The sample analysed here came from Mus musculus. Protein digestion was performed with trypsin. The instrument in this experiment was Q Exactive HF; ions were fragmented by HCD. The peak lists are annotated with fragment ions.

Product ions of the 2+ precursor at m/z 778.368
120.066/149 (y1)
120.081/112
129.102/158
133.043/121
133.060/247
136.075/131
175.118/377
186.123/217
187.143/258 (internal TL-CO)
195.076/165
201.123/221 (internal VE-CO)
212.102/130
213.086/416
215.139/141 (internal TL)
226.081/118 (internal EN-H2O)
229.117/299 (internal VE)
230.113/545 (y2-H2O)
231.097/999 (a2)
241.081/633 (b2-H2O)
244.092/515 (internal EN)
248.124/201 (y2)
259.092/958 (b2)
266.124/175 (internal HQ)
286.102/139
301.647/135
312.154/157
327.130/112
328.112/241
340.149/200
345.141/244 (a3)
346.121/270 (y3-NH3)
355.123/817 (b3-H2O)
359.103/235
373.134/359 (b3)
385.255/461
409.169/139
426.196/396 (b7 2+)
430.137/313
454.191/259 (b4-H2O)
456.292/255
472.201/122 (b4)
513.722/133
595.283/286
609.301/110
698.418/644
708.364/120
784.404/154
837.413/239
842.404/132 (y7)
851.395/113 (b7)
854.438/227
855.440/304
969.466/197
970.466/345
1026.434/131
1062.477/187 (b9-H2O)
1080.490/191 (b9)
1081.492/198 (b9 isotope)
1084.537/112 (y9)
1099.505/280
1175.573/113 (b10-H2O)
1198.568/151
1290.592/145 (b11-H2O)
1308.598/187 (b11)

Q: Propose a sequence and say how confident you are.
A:
#1 EENVEIHQTLDQT (very high, 99%)

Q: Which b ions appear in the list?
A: b2, b3, b4, b7, b9 and b11.

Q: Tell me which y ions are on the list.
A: y1, y2, y7 and y9.